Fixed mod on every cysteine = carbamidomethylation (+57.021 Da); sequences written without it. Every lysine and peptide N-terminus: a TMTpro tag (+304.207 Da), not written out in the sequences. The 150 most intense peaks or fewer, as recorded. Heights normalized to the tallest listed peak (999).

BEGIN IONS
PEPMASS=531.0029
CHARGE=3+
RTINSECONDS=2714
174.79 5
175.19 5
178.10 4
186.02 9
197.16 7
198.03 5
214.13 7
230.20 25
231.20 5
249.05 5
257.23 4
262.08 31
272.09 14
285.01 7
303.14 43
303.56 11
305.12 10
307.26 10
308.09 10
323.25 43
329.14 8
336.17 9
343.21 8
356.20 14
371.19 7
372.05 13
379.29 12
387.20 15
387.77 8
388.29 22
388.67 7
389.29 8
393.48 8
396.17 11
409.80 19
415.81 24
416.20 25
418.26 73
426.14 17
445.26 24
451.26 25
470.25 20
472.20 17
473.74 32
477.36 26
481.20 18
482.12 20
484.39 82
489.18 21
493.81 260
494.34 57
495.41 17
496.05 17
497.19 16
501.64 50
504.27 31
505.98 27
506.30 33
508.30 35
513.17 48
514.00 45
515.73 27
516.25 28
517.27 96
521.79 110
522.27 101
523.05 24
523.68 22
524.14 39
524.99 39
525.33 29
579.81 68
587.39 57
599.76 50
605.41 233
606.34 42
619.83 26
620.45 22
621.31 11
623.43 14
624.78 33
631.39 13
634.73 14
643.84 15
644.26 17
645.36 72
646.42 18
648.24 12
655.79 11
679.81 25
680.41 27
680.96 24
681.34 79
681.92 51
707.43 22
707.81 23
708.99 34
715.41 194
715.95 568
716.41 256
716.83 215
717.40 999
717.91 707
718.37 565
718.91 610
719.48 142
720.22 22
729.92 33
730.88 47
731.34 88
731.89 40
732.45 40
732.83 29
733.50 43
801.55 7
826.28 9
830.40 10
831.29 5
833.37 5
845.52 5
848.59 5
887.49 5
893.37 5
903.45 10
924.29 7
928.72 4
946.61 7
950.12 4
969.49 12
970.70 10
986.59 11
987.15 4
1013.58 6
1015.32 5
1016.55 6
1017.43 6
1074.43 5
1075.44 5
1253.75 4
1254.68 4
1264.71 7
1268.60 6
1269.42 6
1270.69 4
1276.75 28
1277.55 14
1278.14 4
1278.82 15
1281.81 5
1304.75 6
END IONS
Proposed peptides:
* LVQQGRPGK, highly likely, 90%
Modifications: only the fixed ones
Theoretical neutral mass: 1589.9863 Da
Bond coverage: 7 of 8
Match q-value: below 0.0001
Species: Streptomyces formicae
Neutral mass: 1589.987 Da
Residues the ladder does not order: Q4-G5
Peak assignments: b5++ at 415.81, b1+ at 418.26, y1+ at 451.26, y6++ at 473.74, b6++ at 493.81, y2+ at 508.30, b2+ at 517.27, y3+ at 605.41, y3+ isotope at 606.34, b3+ at 645.36, b3+ isotope at 646.42

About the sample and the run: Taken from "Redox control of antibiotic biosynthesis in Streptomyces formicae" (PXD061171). The sample was sourced from Streptomyces formicae. Experimental condition: material: whole-cell biomass; medium: SFM agar; time: 5 days growth. Digest: trypsin. Acquisition details: instrument Orbitrap Eclipse, fragmentation CID. Fragment tolerance: 0.5 m/z.